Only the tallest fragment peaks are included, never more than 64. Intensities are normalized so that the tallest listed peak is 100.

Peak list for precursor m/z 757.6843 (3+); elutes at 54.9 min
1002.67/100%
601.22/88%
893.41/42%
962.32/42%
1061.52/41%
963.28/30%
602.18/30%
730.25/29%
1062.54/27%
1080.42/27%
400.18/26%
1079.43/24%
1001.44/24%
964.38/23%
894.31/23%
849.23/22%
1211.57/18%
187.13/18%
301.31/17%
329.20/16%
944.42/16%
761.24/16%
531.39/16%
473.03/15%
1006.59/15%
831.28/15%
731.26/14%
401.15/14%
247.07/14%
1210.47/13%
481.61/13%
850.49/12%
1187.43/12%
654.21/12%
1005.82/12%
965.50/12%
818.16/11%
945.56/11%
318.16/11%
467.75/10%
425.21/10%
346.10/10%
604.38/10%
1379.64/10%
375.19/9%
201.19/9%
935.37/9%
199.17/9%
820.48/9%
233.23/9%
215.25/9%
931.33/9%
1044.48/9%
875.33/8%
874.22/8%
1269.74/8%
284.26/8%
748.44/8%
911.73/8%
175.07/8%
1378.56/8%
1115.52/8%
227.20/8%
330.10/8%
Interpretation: FFDH(+57.02)SGTLVMDAYEPEISR (confidence 60%); (+57.02)-FFDHSGTLVMDAYEPEISR (confidence 20%); FFD(+57.02)HSGTLVMDAYEPEISR (confidence 5%)
From protein: Signal peptidase complex subunit 2 (SPCS2, Q15005)
Organism: Homo sapiens
Assignments for the first candidate: {"175.07": "y1", "301.31": "y5^2+", "346.10": "b5^2+", "375.19": "y3", "425.21": "b7^2+", "481.61": "b8^2+", "531.39": "b9^2+ or y9-H2O^2+", "601.22": "y5", "602.18": "y5 13C", "654.21": "b11^2+", "730.25": "y6", "731.26": "y6 13C", "831.28": "b7-H2O", "849.23": "b7", "875.33": "y7-H2O or b15-H2O^2+", "893.41": "y7", "894.31": "y7 13C", "931.33": "y16^2+", "944.42": "b8-H2O", "945.56": "b8-H2O 13C", "962.32": "b8", "963.28": "b8 13C", "964.38": "y8", "965.50": "y8 13C", "1005.82": "b17^2+", "1061.52": "b9", "1079.43": "y9", "1210.47": "y10", "1378.56": "b12"}

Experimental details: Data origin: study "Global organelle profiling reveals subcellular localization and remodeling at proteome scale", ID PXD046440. Species listed for the study: Homo sapiens and Human coronavirus OC43. Sample conditions: strain: HEK293; material: cells. Proteolysis was carried out with trypsin. Spectra from Orbitrap Fusion Lumos, fragmentation method HCD. Fragment masses are of low resolution, good to about 0.5 m/z.